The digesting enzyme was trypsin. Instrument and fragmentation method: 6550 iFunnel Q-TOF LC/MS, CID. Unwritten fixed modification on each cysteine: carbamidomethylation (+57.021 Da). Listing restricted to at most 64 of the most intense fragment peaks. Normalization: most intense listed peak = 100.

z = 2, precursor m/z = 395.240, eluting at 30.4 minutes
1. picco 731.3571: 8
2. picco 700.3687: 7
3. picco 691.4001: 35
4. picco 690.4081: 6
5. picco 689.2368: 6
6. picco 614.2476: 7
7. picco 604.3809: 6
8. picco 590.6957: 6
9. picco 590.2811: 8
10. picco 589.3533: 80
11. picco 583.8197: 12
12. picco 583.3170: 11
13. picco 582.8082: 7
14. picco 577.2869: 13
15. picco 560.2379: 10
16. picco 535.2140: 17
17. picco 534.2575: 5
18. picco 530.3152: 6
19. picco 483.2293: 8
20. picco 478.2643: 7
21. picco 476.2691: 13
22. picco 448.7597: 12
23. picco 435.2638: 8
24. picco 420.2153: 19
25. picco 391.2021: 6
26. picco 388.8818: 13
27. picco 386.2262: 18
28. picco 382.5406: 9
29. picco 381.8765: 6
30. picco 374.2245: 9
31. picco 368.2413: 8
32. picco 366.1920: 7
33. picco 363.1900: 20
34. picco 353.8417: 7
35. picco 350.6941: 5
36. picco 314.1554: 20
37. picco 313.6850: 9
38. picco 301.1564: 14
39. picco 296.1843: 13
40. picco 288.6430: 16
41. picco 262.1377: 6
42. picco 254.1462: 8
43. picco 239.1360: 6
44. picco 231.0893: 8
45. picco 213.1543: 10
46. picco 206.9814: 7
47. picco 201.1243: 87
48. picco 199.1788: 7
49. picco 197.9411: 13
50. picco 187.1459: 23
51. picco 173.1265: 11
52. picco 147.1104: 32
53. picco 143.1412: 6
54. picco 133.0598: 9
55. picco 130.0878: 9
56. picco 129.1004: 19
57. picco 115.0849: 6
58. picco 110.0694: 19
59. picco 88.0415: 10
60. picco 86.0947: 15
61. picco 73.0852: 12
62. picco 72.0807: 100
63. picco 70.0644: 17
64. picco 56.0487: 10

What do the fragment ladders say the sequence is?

The 2+ precursor at m/z 395.240 corresponds to a neutral mass of 788.465 Da.

y ladder (C-terminus first), start = water + proton (19.018):
y1 147.1104: +128.0926 = K
y2 262.1377: +115.0273 = D
y3 363.1900: +101.0523 = T
y4 476.2691: +113.0791 = L/I
y5 589.3533: +113.0842 = L/I
y6 690.4081: +101.0548 = T
Intact peptide (MH+) less the final y ion: 99.06 = V

The peptide matched here is VTILTDK; its mass is calculated as 788.464 Da. Caveat: nothing in these steps tells L from I.

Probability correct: 99%
Peak assignments:
| m/z | ion |
|---|---|
| 72.08 | Imm-V |
| 201.12 | b2 |
| 589.35 | y5 |
| 147.11 | y1 |
| 363.19 | y3 |
| 129.10 | y1-H2O |
| 86.09 | Imm-L/I |
| 476.27 | y4 |
| 73.09 | Imm-V M+1 |
| 173.13 | a2 |
| 130.09 | y1-NH3 |
| 690.41 | y6 |
| 262.14 | y2 |